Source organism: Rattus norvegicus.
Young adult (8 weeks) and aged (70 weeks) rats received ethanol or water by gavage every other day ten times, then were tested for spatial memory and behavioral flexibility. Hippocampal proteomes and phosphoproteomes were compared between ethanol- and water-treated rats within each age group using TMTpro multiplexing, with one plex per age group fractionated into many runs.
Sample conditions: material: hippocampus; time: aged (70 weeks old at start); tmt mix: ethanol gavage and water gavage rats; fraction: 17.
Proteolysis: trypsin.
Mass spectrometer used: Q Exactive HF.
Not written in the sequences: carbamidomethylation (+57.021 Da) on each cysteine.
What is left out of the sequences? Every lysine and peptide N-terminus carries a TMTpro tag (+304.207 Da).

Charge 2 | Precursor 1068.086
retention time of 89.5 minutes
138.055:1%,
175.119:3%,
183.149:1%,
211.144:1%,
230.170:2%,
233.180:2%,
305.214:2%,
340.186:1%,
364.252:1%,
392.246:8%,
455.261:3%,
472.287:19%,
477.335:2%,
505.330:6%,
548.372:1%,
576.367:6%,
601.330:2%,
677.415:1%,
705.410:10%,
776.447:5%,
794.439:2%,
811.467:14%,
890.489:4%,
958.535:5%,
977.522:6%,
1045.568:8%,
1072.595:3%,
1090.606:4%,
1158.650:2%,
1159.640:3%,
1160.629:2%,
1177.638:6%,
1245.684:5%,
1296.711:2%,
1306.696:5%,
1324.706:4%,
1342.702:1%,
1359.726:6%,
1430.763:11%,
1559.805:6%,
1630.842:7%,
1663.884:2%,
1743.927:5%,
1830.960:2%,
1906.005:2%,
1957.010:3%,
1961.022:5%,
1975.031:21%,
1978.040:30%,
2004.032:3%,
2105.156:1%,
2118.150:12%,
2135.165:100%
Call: SLAEANSLSFPLEPLSR, near certain, 99%
Chemical formula: C89[13C]7H156N22[15N]2O30 | Explained intensity: 76% | Neutral mass: 2134.157 Da | Residues the ladder does not order: P11-L12, P14-S16
Peak assignments: 175.119 = y1 | 183.149 = int PL-CO | 211.144 = int PL | 305.214 = cleaved tag | 340.186 = int PLE | 364.252 = a1 | 392.246 = b1 | 455.261 = y4-NH3 | 472.287 = y4 | 477.335 = a2 | 505.330 = b2 | 548.372 = a3 | 576.367 = b3 | 601.330 = y5 | 677.415 = a4 | 705.410 = b4 | 776.447 = b5 | 794.439 = y7-NH3 | 811.467 = y7 | 890.489 = b6 | 958.535 = y8 | 977.522 = b7 | 1045.568 = y9 | 1072.595 = b8-H2O | 1090.606 = b8 | 1158.650 = y10 | 1177.638 = b9 | 1245.684 = y11 | 1296.711 = a10 | 1306.696 = b10-H2O | 1324.706 = b10 | 1342.702 = y12-NH3 | 1359.726 = y12 | 1430.763 = y13 | 1559.805 = y14 | 1630.842 = y15 | 1663.884 = b13 | 1743.927 = y16 | 2135.165 = precursor